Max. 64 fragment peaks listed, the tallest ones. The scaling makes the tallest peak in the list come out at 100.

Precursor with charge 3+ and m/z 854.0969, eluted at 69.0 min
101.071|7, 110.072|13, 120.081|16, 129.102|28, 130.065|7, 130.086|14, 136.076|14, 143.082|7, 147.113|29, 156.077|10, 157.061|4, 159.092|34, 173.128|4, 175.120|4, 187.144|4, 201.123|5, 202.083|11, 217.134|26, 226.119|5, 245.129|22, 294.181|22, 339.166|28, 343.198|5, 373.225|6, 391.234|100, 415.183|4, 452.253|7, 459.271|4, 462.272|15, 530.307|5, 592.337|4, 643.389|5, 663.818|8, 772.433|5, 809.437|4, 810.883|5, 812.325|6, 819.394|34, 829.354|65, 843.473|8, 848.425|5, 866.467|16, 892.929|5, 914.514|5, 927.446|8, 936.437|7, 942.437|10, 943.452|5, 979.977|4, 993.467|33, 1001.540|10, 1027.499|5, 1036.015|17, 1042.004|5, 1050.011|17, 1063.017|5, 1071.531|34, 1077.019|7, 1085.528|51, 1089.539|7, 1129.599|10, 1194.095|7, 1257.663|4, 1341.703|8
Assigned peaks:
- y1, 147.11
- y2, 294.18
- y3, 391.23
- y4, 462.27
- y15++, 866.47
- b10, 829.35
- b10++, 415.18
- b11, 942.44
- b14++, 663.82
- b17++, 819.39
- b18++, 892.93
- b19++, 936.44
- b20++, 993.47
- b21++, 1050.01
- b22++, 1085.53
- y1-H2O, 129.10
- y1-NH3, 130.09
- y3-H2O, 373.23
- b4-NH3++, 156.08
- b10-NH3, 812.33
- b17-NH3++, 810.88
- b19-H2O++, 927.45
- b22-NH3++, 1077.02
- precursor-NH3+++, 848.43
- int(SN), 202.08
- int(PF-CO), 217.13
- int(PF), 245.13
- imm. Q, 101.07
- imm. F, 120.08
Best candidate: RGGGGGGSQDLPMRPVDFSNLAPFK [good]
Mods: none
Elemental formula: C111H174N34O34S
Bond coverage: 11 of 24
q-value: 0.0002
Protein: ATP-dependent RNA helicase p62 (Rm62, P19109)
Residues: 219-243
Species: Drosophila melanogaster
Neutral mass: 2559.269 Da

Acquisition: Source species: Drosophila melanogaster. Cleaved with trypsin. Instrument: Q Exactive (fragmentation by HCD).